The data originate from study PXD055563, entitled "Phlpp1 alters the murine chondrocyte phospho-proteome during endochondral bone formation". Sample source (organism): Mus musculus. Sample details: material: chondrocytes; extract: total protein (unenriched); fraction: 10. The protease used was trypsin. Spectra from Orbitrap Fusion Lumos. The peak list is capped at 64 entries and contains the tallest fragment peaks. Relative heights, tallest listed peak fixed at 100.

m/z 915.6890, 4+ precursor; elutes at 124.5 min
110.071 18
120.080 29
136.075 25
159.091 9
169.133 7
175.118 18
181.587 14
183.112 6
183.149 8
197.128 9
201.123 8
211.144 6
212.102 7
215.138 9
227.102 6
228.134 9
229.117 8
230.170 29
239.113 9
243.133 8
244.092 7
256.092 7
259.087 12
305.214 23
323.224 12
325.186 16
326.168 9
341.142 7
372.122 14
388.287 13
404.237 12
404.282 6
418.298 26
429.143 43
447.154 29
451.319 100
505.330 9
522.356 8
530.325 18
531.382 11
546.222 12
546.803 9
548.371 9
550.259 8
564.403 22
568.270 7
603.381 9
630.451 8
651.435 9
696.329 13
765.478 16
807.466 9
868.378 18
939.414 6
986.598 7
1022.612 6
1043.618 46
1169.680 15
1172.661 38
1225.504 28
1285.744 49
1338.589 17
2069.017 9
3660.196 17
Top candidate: HTESIQGDAGDNILDYSDGMEEIFGSLNSLK(tmtpro) (confidence 90%)
Molecular formula: C150[13C]7H244N38[15N]2O58S
Backbone bonds with an ion: 13 of 30
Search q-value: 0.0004
Protein: Collagen alpha-1(XI) chain (Col11a1, Q61245)
Protein positions: 1555-1585
Taxon: Mus musculus
Observed mass: 3658.727 Da
Fragment matches: imm(H) (110.071), imm(F) (120.080), imm(Y) (136.075), b2 (239.113), int GDA (244.092), intact tag (305.214), int GMEE (447.154), y1 (451.319), b5-H2O (550.259), y2 (564.403), b5 (568.270), y3 (651.435), b6 (696.329), y4 (765.478), b8 (868.378), b9 (939.414), y7 (1022.612), y8 (1169.680), b12 (1225.504), b13 (1338.589)